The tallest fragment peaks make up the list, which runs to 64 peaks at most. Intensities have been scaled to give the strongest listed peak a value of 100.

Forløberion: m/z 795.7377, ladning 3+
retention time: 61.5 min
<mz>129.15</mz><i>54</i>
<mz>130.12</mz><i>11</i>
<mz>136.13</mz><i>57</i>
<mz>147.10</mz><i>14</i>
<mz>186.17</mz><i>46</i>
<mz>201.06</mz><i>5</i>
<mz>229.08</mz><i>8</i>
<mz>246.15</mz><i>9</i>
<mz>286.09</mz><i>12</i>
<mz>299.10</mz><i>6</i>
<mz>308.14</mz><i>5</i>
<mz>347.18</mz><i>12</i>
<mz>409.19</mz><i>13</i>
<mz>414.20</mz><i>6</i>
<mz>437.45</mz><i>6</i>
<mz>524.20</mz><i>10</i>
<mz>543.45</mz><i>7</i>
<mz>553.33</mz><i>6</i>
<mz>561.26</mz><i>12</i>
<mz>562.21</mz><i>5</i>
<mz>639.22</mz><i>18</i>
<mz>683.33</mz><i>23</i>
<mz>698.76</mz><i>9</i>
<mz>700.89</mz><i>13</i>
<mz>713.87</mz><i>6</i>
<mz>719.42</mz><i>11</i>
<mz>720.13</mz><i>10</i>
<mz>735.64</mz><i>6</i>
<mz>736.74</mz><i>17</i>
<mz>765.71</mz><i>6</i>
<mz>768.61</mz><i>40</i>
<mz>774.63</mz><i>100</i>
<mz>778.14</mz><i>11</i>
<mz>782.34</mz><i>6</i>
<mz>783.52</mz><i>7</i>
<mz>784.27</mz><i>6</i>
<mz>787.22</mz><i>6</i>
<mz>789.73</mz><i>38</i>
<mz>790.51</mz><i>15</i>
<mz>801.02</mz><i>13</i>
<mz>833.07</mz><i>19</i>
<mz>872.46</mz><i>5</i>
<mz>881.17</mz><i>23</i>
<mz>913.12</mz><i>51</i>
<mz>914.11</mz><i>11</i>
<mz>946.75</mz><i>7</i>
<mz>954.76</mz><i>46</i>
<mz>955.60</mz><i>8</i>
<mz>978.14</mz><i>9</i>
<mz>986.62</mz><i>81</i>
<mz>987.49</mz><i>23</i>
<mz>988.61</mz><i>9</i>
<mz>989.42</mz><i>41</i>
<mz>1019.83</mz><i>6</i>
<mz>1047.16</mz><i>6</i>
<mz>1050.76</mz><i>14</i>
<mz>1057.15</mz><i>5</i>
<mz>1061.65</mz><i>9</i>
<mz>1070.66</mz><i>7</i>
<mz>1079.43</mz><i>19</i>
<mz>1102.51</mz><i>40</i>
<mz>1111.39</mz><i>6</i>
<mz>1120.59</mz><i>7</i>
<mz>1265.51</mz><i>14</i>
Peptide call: (fo)-SLGKFC(cam)EGLSILNRGSSGM(ox)TVK (more likely than not); S(fo)LGKFC(cam)EGLSILNRGSSGM(ox)TVK (less likely)
Fragment ions, taking the likeliest candidate:
<mz>129.15</mz><i>54</i> <y1-H2O>
<mz>130.12</mz><i>11</i> <n/a>
<mz>136.13</mz><i>57</i> <n/a>
<mz>147.10</mz><i>14</i> <y1>
<mz>186.17</mz><i>46</i> <n/a>
<mz>201.06</mz><i>5</i> <a2>
<mz>229.08</mz><i>8</i> <b2>
<mz>246.15</mz><i>9</i> <y2>
<mz>286.09</mz><i>12</i> <b3>
<mz>299.10</mz><i>6</i> <n/a>
<mz>308.14</mz><i>5</i> <n/a>
<mz>347.18</mz><i>12</i> <y3>
<mz>409.19</mz><i>13</i> <n/a>
<mz>414.20</mz><i>6</i> <b4>
<mz>437.45</mz><i>6</i> <n/a>
<mz>524.20</mz><i>10</i> <n/a>
<mz>543.45</mz><i>7</i> <n/a>
<mz>553.33</mz><i>6</i> <n/a>
<mz>561.26</mz><i>12</i> <b5>
<mz>562.21</mz><i>5</i> <b5 isotope>
<mz>639.22</mz><i>18</i> <n/a>
<mz>683.33</mz><i>23</i> <y13++>
<mz>698.76</mz><i>9</i> <n/a>
<mz>700.89</mz><i>13</i> <y19+++>
<mz>713.87</mz><i>6</i> <n/a>
<mz>719.42</mz><i>11</i> <n/a>
<mz>720.13</mz><i>10</i> <y20+++>
<mz>735.64</mz><i>6</i> <n/a>
<mz>736.74</mz><i>17</i> <n/a>
<mz>765.71</mz><i>6</i> <n/a>
<mz>768.61</mz><i>40</i> <y15++>
<mz>774.63</mz><i>100</i> <n/a>
<mz>778.14</mz><i>11</i> <n/a>
<mz>782.34</mz><i>6</i> <y8>
<mz>783.52</mz><i>7</i> <n/a>
<mz>784.27</mz><i>6</i> <n/a>
<mz>787.22</mz><i>6</i> <n/a>
<mz>789.73</mz><i>38</i> <precursor-H2O+++>
<mz>790.51</mz><i>15</i> <n/a>
<mz>801.02</mz><i>13</i> <n/a>
<mz>833.07</mz><i>19</i> <y16++>
<mz>872.46</mz><i>5</i> <n/a>
<mz>881.17</mz><i>23</i> <n/a>
<mz>913.12</mz><i>51</i> <y17++>
<mz>914.11</mz><i>11</i> <n/a>
<mz>946.75</mz><i>7</i> <b18++>
<mz>954.76</mz><i>46</i> <n/a>
<mz>955.60</mz><i>8</i> <n/a>
<mz>978.14</mz><i>9</i> <n/a>
<mz>986.62</mz><i>81</i> <y18++>
<mz>987.49</mz><i>23</i> <n/a>
<mz>988.61</mz><i>9</i> <n/a>
<mz>989.42</mz><i>41</i> <n/a>
<mz>1019.83</mz><i>6</i> <n/a>
<mz>1047.16</mz><i>6</i> <n/a>
<mz>1050.76</mz><i>14</i> <y19++>
<mz>1057.15</mz><i>5</i> <n/a>
<mz>1061.65</mz><i>9</i> <b20-H2O++>
<mz>1070.66</mz><i>7</i> <n/a>
<mz>1079.43</mz><i>19</i> <y20++ or a10>
<mz>1102.51</mz><i>40</i> <n/a>
<mz>1111.39</mz><i>6</i> <n/a>
<mz>1120.59</mz><i>7</i> <n/a>
<mz>1265.51</mz><i>14</i> <n/a>

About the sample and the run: Sampled organism(s): Sus scrofa domesticus. The study asks which proteins in seminal plasma extracellular vesicles relate to sperm motility in boars. Eight Duroc boars were split into high and low sperm motility groups (four each), and vesicle proteomes were compared by label-free LC-MS/MS alongside whole-transcriptome sequencing. Extracellular vesicles isolated by differential ultracentrifugation and 0.22 µm filtration; lysed in 8 M urea, trypsin digested; nano-LC C18 75 min gradient on UltiMate 3000 coupled to Orbitrap Fusion Lumos, positive mode, data-dependent acquisition. Recorded for this sample: strain: Duroc; material: seminal plasma extracellular vesicles; method: nano-LC C18, Orbitrap Fusion Lumos, positive mode, data-dependent acquisition. Proteins were digested with trypsin. Fragmentation mode: HCD. Fragments were measured at unit resolution, so match them within 0.5 m/z.